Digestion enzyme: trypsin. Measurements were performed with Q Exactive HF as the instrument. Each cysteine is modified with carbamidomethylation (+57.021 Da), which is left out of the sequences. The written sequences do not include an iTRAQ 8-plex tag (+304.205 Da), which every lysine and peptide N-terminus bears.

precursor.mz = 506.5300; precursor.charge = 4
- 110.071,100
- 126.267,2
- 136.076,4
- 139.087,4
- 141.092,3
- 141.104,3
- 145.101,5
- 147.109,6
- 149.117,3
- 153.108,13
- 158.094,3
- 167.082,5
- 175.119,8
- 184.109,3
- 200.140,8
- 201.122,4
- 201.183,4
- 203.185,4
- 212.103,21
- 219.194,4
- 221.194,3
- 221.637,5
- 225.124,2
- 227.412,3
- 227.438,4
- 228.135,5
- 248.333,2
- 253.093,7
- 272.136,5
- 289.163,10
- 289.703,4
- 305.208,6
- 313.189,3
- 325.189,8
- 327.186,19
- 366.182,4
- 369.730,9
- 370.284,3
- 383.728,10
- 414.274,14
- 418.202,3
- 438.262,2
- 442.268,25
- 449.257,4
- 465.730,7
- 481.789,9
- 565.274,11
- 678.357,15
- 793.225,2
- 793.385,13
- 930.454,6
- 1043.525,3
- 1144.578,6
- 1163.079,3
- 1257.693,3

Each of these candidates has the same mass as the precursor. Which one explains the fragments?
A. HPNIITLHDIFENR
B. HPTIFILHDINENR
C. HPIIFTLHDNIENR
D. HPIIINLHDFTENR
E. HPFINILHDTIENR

Selected: A, HPNIITLHDIFENR.

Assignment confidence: 99%
Ions assigned: {"immonium H": 110.071, "y1-17": 158.094, "y1": 175.119, "internal PN-28": 184.109, "internal NI-28": 200.140, "internal PN": 212.103, "b1^2+": 221.637, "internal NI": 228.135, "internal HD": 253.093, "y2-17": 272.136, "y2": 289.163, "internal PNI": 325.189, "b3^2+": 327.186, "b4^2+": 383.728, "a1": 414.274, "y3": 418.202, "b1": 442.268, "b9^3+": 449.257, "y7^2+": 465.730, "b6-18^2+": 481.789, "y4": 565.274, "y5": 678.357, "y6": 793.385, "y7": 930.454, "y8": 1043.525, "y9": 1144.578}